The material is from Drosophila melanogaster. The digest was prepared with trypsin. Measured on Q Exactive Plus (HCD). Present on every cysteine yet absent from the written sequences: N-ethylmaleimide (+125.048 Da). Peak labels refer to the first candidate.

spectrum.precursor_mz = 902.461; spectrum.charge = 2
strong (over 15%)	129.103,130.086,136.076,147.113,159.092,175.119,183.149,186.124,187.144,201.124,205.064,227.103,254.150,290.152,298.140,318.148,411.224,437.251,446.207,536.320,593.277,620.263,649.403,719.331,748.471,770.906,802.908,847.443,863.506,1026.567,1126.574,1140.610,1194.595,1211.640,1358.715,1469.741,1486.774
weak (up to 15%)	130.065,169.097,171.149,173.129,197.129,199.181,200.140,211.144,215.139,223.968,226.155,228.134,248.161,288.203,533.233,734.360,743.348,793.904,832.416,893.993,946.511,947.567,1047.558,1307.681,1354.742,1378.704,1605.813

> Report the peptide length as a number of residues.
Peptide length = 15 residues.

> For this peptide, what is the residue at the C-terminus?
Arginine [R].

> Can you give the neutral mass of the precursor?
A neutral mass of 1802.907 Da follows from (m/z − 1.00728) × 2.

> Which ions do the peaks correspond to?
318.148 b3; 1358.715 y11; 1211.640 y10; 1486.774 y12; 175.119 y1; 1140.610 y9; 437.251 y3; 136.076 Y immonium; 205.064 b2; 1026.567 y8; 446.207 b4; 254.150 b3-CH4SO; 863.506 y7; 1469.741 y12-NH3; 748.471 y6; 536.320 y4; 649.403 y5; 290.152 a3; 593.277 b5

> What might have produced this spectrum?
M(+15.99)GIQFANYDVLVYVR
Confidence: 99%